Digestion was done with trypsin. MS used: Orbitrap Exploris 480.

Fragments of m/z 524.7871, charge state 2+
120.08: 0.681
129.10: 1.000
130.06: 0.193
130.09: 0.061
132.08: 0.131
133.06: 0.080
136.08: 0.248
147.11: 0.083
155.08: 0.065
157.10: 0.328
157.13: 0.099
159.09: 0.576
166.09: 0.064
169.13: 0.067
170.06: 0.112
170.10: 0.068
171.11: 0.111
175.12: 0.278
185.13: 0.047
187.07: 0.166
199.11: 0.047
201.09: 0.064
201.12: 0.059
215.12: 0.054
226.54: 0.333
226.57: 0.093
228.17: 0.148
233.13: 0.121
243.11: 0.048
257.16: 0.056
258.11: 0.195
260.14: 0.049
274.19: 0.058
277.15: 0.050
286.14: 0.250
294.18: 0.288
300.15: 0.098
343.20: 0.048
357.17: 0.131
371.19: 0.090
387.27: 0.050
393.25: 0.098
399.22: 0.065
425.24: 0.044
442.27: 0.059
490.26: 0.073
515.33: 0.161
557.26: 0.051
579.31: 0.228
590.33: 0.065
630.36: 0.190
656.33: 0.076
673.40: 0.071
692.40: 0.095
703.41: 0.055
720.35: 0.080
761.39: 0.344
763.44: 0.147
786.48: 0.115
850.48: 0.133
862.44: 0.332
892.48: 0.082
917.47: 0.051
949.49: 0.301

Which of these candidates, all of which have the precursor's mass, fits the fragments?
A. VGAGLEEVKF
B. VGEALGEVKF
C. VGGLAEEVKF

Option: B; peptide: VGEALGEVKF. Matches among the b and y ions: 7 for A, 12 for B and 7 for C.

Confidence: high
Assignments:
immonium F: 120.08
a2: 129.10
b2: 157.10
y1: 166.09
GEA internal: 258.11
y2-NH3: 277.15
b3: 286.14
y2: 294.18
LGE internal: 300.15
b4: 357.17
GEAL internal: 371.19
y3: 393.25
LGEV internal: 399.22
y5: 579.31
b7: 656.33
y6: 692.40
y7: 763.44
y8: 892.48
y9: 949.49